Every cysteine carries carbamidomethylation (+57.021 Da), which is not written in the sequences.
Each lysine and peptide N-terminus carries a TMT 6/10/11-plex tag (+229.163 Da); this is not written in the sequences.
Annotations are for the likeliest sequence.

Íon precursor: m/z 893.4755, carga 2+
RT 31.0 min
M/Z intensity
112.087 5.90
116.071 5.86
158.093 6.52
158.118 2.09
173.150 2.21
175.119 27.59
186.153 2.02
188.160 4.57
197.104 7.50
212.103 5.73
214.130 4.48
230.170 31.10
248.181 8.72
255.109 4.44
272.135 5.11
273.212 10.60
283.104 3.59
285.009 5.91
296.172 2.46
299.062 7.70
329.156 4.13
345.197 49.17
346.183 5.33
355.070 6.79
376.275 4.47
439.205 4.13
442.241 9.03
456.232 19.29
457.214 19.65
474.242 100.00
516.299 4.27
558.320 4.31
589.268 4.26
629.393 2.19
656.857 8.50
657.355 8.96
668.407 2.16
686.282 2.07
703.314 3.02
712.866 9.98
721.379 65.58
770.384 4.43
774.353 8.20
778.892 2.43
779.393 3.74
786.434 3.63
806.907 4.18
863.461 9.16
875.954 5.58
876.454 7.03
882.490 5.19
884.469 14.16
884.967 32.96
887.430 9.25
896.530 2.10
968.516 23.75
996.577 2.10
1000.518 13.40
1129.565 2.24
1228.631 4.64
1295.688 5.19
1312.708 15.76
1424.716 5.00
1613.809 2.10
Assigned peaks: 175.12 = y1 +R, 346.18 = y3 +GN, 474.24 = y4 +Q, 589.27 = y5 +D, 703.31 = y6 +N, 774.35 = y7 +A, 887.43 = y8 +I, 1000.52 = y9 +I, 1129.57 = y10 +E, 1228.63 = y11 +V, 721.38 = y13²⁺ +GR, 345.20 = b1 +N(deam), 558.32 = b3 +GR, 786.43 = b5 +VE, 1312.71 = b10, 656.86 = b10²⁺, 158.09 = y1-NH3, 272.14 = y2-NH3, 329.16 = y3-NH3, 456.23 = y4-H2O, 457.21 = y4-NH3, 686.28 = y6-NH3, 1424.72 = y13-NH3, 712.87 = y13-NH3²⁺, 882.49 = b6-NH3, 1295.69 = b10-NH3, 884.47 = p-H2O²⁺, 884.97 = p-NH3²⁺, 214.13 = GR internal, 442.24 = GRVE internal, 112.09 = imm. R-NH3, 230.17 = whole tag, 657.36 = b10²⁺+i
Call: N(deam)GRVEIIANDQGNR [99%]
Modified residues: deamidation on N1
Molecular formula: C70[13C]4H125N24[15N]O26
Theoretical neutral mass: 1784.9332 Da
Precursor mass error: +1.8 ppm
Intensity explained: 76%
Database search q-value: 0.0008
Source protein: Endoplasmic reticulum chaperone BiP (Hspa5, P20029)
Organism: Mus musculus
Observed mass: 1784.936 Da
Residues the ladder does not order: G2-R3, G12-N13

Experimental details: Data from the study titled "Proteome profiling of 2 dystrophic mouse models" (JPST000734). Sampled organism(s): Mus musculus. Conditions of this sample: strain: C57BL/6 background; material: tibialis anterior muscle; health: mixed: healthy and Duchenne muscular dystrophy models; time: 16 weeks of age; multiplexed genotypes: wild type, mdx, mdx52 (3 mice each); fraction: IEF fraction 35. enzyme=trypsin. The peptide ions were fragmented by HCD; the mass spectrometer was Q Exactive.